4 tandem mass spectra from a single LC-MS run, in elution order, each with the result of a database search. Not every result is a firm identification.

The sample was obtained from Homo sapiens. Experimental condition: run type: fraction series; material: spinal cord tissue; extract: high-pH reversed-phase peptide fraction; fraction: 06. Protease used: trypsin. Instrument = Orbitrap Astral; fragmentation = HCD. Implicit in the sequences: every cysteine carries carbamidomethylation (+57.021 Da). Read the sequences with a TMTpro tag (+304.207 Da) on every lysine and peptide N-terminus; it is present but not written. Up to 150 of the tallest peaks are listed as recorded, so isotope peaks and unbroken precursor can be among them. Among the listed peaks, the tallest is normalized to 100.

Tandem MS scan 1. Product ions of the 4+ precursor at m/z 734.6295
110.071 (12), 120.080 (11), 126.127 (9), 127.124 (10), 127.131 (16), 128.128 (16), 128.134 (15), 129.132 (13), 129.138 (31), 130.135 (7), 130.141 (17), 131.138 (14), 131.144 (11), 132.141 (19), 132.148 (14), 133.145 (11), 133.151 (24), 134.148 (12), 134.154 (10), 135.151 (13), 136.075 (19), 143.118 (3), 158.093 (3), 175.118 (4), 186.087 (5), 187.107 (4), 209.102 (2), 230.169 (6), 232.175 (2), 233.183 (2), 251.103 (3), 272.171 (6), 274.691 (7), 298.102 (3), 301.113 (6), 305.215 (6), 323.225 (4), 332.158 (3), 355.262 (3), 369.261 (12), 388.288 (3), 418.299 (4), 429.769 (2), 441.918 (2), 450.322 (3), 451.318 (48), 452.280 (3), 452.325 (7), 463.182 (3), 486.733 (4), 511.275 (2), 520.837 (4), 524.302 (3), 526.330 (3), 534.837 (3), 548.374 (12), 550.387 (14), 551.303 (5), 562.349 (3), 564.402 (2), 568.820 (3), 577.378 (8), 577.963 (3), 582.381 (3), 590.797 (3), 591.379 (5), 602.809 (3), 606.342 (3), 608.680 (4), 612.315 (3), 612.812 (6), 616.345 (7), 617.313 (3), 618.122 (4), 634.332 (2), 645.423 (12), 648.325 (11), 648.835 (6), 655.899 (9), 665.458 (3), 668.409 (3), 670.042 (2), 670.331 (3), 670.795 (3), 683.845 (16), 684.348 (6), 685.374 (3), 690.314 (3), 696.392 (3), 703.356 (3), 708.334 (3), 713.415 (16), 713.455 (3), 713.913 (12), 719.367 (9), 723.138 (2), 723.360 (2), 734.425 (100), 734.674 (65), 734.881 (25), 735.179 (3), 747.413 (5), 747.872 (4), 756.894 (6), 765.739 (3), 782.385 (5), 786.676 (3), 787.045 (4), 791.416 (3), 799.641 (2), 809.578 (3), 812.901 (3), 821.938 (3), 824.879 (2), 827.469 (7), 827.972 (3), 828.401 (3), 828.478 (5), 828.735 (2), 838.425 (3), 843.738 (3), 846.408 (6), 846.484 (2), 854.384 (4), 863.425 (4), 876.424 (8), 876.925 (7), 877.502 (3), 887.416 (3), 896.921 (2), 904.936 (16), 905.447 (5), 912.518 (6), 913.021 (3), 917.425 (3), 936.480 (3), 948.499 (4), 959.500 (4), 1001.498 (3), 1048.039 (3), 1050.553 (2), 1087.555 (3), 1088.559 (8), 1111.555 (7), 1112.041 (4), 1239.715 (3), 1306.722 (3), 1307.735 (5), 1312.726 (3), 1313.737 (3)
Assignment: FCFSIQHAAAGQEGLNADYVK via the M+1 peak, highly likely, 90%; FCFSIQHAAAGQEGLN(+0.98)ADYVK, less likely, 10%
The 1 Da shift has two readings: isotope or deamidation.
Monoisotopic mass: 2933.4991 Da
Matched intensity: 47%
Order taken from the database: L15-D18
Marked peaks (top candidate):
- y1, 451.318
- tag reporter, 129.138
- tag reporter, 133.151
- immonium Y, 136.075
- tag reporter, 132.141
- tag reporter, 130.141
- tag reporter, 128.128
- tag reporter, 127.131
- b9++, 683.845
- b14++, 904.936
- tag reporter, 128.134
- y2, 550.387
- tag reporter, 131.138
- tag reporter, 132.148
- tag reporter, 135.151
- tag reporter, 129.132
- tag reporter, 134.148
- immonium H, 110.071
- immonium F, 120.080
- tag reporter, 131.144
- tag reporter, 133.145
- b8++, 648.325
- tag reporter, 127.124
- tag reporter, 134.154
- b10++, 719.367
- tag reporter, 126.127
- b13++, 876.424
- y18++, 1088.559
- tag reporter, 130.135
- y1 iso1, 452.325
- b18++, 1111.555
- b13++ iso1, 876.925
- b7++, 612.812
- int(NAD), 301.113
- whole tag, 305.215
- b4, 846.408
- b9++ iso1, 684.348
- b5, 959.500
- b11++, 747.872
- y9 iso1, 1313.737
- y3, 713.455
- b6, 1087.555
- b1, 452.280
- y9, 1312.726
- b2, 612.315
- y20+++, 828.401
- y20+++ iso1, 828.735

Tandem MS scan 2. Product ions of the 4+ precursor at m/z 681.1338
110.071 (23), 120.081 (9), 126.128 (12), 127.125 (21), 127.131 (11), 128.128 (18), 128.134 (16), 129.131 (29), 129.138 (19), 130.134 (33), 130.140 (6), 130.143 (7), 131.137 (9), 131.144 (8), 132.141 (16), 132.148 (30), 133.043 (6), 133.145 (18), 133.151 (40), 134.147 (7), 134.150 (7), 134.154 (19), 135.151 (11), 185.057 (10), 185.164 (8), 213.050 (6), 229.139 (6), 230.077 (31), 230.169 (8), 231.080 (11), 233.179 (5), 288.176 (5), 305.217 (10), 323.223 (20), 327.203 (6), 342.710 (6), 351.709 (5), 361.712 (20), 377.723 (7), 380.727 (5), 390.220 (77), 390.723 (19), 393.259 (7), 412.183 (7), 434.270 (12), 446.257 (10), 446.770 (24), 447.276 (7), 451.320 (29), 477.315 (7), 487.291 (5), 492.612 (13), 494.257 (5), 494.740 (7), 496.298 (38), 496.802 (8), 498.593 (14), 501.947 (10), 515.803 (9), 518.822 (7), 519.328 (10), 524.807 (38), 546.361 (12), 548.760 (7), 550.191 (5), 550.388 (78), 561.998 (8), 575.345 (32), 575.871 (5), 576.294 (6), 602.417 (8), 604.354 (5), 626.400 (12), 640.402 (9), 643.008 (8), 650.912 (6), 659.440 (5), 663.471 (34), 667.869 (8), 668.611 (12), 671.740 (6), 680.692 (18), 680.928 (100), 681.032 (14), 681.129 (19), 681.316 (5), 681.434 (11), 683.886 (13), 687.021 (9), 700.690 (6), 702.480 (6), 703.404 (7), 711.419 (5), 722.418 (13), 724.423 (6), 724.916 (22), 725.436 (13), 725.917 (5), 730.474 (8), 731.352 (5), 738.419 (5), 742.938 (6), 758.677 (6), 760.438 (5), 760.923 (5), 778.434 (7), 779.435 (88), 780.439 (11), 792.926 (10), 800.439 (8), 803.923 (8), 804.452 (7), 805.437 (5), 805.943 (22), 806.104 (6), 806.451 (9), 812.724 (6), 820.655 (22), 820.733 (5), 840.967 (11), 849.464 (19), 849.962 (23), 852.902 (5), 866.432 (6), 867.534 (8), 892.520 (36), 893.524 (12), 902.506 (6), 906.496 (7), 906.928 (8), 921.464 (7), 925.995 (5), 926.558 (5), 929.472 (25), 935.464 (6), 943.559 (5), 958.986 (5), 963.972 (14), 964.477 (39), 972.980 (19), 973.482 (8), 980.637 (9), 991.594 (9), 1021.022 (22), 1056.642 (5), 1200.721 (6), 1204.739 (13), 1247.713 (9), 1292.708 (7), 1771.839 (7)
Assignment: AILQHLGLESTCDDSIIVK via the M+1 peak, almost certain, 99%
Monoisotopic mass: 2719.5075 Da
Matched intensity: 36%
Order taken from the database: A1-L3, E9-D14
Marked peaks:
- y2, 550.388
- tag reporter, 133.151
- b15-NH3++, 964.477
- y3, 663.471
- tag reporter, 130.134
- tag reporter, 132.148
- tag reporter, 129.131
- y1, 451.320
- b14++, 929.472
- immonium H, 110.071
- b12-NH3++, 805.943
- b16-NH3++, 1021.022
- tag reporter, 127.125
- tag reporter, 129.138
- tag reporter, 134.154
- b15++, 972.980
- tag reporter, 133.145
- tag reporter, 128.128
- tag reporter, 128.134
- tag reporter, 132.141
- b15-H2O++, 963.972
- b11-H2O++, 725.436
- tag reporter, 126.128
- b5++, 434.270
- tag reporter, 135.151
- tag reporter, 127.131
- b7++, 519.328
- b6, 980.637
- b12-NH3++ iso1, 806.451
- tag reporter, 131.137
- tag reporter, 131.144
- b15++ iso1, 973.482
- b4, 730.474
- b5, 867.534
- b3, 602.417
- tag reporter, 134.147
- tag reporter, 134.150
- tag reporter, 130.143
- immonium C(cam), 133.043
- tag reporter, 130.140
- a4, 702.480
- b8++, 575.871
- b12-H2O++, 805.437

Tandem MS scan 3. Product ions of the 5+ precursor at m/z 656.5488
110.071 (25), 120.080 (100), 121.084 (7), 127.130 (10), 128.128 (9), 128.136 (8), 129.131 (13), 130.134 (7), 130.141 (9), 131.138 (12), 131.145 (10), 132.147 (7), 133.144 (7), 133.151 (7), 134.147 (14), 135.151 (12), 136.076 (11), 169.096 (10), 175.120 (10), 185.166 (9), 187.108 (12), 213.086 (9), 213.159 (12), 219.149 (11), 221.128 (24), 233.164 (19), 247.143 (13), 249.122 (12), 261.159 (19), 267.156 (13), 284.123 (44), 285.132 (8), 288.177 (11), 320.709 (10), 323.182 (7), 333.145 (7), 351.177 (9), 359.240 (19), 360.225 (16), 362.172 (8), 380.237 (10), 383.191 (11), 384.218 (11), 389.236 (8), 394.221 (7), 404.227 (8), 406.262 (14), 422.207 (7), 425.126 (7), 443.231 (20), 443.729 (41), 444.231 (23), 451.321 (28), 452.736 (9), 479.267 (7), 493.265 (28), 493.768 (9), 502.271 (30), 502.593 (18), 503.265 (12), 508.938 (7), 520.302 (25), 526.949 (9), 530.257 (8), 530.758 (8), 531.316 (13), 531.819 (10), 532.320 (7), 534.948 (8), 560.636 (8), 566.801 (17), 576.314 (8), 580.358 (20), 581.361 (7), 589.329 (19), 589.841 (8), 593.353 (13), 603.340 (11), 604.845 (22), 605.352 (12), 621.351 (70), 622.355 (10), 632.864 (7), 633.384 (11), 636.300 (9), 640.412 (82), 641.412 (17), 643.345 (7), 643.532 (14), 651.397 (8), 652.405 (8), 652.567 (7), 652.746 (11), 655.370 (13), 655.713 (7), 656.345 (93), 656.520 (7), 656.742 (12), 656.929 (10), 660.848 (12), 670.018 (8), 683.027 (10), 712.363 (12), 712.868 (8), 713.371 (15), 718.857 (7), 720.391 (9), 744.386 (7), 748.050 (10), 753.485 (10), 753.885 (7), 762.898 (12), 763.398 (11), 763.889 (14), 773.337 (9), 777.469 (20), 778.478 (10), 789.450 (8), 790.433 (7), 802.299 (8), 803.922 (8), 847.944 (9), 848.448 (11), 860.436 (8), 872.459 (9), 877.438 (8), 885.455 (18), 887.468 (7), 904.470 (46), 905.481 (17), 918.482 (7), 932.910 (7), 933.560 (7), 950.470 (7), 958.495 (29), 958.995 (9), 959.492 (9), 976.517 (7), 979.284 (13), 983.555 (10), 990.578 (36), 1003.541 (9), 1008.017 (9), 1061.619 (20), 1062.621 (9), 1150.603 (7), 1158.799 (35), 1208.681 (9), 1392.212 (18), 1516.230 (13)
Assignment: TNTPADVFIVFTDNETFAGGVHPAIALR via the M+1 peak, almost certain, 99%
Monoisotopic mass: 3276.7104 Da
Matched intensity: 50%
Order taken from the database: P4-A5, F11-T16, G20-V21, P23-I25, A26-L27
Marked peaks:
- immonium F, 120.080
- parent^5, 656.345
- y6, 640.412
- b3, 621.351
- b6, 904.470
- int(PAD), 284.123
- y10, 990.578
- y18++, 958.495
- immonium H, 110.071
- b2, 520.302
- y12++, 604.845
- y7, 777.469
- y11, 1061.619
- y3, 359.240
- b6 iso1, 905.481
- y6 iso1, 641.412
- int(VFI), 360.225
- tag reporter, 134.147
- b1, 406.262
- tag reporter, 129.131
- y11++, 531.316
- a3, 593.353
- y12++ iso1, 605.352
- tag reporter, 131.138
- tag reporter, 135.151
- b3-H2O, 603.340
- parent-H2O^5, 652.746
- int(PADV), 383.191
- y11++ iso1, 531.819
- y6++, 320.709
- y1, 175.120
- tag reporter, 131.145
- tag reporter, 127.130
- b3 iso1, 622.355
- y7 iso1, 778.478
- b7, 1003.541
- tag reporter, 130.141
- y11 iso1, 1062.621
- y18++ iso2, 959.492
- int(GGVH), 351.177
- tag reporter, 128.128
- y12, 1208.681
- y19++, 1008.017
- y18++ iso1, 958.995
- int(DVF), 362.172
- tag reporter, 128.136
- int(PADVF), 530.257
- y7++, 389.236
- b5, 789.450
- immonium F iso1, 121.084
- tag reporter, 130.134
- tag reporter, 132.147
- b8, 1150.603
- int(PADVFI), 643.345
- y9, 933.560
- y11++ iso2, 532.320
- tag reporter, 133.144
- tag reporter, 133.151

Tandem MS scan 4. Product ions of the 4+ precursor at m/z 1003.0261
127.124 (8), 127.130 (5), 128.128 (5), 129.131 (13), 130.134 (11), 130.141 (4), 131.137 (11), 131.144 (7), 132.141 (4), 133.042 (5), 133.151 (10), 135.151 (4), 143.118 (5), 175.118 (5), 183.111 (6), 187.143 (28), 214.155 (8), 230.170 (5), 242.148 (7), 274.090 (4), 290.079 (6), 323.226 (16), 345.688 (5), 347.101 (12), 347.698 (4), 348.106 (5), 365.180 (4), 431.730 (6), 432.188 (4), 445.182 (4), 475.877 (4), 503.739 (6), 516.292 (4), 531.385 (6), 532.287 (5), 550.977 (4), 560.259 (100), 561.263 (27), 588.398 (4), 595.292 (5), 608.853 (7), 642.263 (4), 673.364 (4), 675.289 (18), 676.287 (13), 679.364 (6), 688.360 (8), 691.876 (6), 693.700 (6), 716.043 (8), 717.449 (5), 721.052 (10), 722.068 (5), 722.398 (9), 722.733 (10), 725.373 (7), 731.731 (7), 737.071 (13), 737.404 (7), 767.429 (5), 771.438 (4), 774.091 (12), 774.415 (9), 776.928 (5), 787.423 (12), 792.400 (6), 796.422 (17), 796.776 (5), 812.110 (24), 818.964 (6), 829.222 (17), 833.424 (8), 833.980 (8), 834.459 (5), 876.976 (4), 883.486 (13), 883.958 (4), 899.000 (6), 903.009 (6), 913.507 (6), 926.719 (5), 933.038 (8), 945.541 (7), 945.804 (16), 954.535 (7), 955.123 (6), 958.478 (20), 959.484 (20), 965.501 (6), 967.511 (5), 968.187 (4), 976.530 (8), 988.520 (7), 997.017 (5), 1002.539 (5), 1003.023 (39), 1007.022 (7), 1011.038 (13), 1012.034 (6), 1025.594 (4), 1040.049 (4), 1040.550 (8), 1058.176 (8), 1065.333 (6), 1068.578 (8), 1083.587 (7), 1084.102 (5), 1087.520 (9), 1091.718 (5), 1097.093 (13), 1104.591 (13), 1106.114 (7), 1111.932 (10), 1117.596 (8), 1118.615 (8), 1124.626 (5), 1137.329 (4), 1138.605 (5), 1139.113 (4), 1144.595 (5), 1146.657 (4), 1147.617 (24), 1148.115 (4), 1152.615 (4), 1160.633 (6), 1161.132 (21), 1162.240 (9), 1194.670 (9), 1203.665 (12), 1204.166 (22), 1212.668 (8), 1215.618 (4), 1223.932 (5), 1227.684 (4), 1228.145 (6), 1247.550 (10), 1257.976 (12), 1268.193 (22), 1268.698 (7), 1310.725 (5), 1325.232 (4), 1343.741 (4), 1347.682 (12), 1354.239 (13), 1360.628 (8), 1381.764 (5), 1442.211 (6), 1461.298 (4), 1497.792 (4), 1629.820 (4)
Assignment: TLPTLQELHLSDNLLGDAGLQLLCEGLLDPQCR via the M+2 peak, about even, 45%; TLPTLQELHLSDN(+0.98)LLGDAGLQLLCEGLLDPQCR via the M+1 peak, less likely, 30%; TLPTLQ(+0.98)ELHLSDNLLGDAGLQLLCEGLLDPQCR via the M+1 peak, less likely, 10%
The 1 Da shift has two readings: isotope or deamidation.
Marked peaks (top candidate):
- y4, 560.259
- y4 iso1, 561.263
- b20++ iso1, 1204.166
- y8, 958.478
- y8 iso1, 959.484
- y5, 675.289
- tag reporter, 129.131
- y5 iso1, 676.287
- b20++, 1203.665
- int(CEG), 347.101
- tag reporter, 130.134
- tag reporter, 131.137
- tag reporter, 133.151
- y10, 1247.550
- y9, 1087.520
- b20-H2O++, 1194.670
- b18++, 1118.615
- tag reporter, 127.124
- y11, 1360.628
- int(AGL), 242.148
- tag reporter, 131.144
- b4, 717.449
- y1, 175.118
- b19-NH3++, 1138.605
- int(CEG) iso1, 348.106
- tag reporter, 128.128
- tag reporter, 127.130
- immonium C(cam), 133.042
- a3, 588.398
- tag reporter, 130.141
- b19-NH3++ iso1, 1139.113
- tag reporter, 135.151
- tag reporter, 132.141